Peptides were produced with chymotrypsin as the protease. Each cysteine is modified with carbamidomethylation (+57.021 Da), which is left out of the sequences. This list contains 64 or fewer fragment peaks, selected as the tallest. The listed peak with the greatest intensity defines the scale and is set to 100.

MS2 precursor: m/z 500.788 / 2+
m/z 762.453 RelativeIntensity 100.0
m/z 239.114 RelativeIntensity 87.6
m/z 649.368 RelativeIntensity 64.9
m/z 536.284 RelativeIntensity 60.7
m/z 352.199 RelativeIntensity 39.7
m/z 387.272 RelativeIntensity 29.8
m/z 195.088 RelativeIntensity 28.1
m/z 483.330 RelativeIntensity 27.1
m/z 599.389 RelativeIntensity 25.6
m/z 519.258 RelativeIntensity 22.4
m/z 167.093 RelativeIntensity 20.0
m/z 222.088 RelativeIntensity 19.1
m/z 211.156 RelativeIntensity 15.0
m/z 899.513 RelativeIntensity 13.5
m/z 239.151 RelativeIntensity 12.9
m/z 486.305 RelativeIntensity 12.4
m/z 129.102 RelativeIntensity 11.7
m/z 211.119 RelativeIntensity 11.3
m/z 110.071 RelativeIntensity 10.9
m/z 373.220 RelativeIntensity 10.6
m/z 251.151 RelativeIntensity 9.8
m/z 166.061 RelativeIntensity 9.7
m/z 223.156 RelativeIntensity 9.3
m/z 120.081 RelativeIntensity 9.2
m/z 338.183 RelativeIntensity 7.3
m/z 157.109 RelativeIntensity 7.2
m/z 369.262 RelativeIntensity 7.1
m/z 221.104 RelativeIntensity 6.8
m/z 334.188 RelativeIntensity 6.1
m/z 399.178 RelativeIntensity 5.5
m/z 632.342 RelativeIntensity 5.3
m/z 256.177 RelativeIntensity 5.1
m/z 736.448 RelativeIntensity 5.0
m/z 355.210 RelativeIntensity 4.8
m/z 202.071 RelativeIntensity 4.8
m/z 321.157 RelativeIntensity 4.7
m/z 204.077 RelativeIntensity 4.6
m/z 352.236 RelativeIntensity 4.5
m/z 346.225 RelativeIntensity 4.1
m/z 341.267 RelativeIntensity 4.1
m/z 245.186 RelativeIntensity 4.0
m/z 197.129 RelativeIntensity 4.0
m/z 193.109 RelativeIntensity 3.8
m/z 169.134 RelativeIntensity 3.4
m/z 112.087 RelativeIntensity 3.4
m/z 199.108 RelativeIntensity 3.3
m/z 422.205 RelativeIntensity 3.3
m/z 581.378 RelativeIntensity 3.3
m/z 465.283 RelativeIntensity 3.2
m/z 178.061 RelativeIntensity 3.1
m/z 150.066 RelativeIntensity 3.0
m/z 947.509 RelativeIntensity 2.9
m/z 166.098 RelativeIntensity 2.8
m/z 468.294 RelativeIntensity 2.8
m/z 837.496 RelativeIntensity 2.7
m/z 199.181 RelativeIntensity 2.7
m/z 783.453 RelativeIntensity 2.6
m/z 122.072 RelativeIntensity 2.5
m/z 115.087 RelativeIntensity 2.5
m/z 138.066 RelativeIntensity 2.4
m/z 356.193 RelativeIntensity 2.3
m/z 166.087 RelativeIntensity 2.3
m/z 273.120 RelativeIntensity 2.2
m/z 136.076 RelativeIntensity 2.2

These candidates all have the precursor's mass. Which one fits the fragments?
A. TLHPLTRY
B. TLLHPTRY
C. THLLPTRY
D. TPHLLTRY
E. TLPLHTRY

C, THLLPTRY. Matches among the b and y ions: 4 for A, 4 for B, 8 for C, 3 for D and 2 for E.

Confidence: 90%
What each peak is: 338.183 = y2, 536.284 = y4, 649.368 = y5, 762.453 = y6, 899.513 = y7, 239.114 = b2, 352.199 = b3, 465.283 = b4, 321.157 = y2-17, 422.205 = y3-17, 519.258 = y4-17, 632.342 = y5-17, 373.220 = y6-17(2+), 221.104 = b2-18, 334.188 = b3-18, 211.119 = a2, 199.108 = internal-PT, 223.156 = internal-HL-28, 251.151 = internal-HL, 355.210 = internal-PTR, 468.294 = internal-LPTR, 110.071 = immonium H, 112.087 = immonium R-17, 136.076 = immonium Y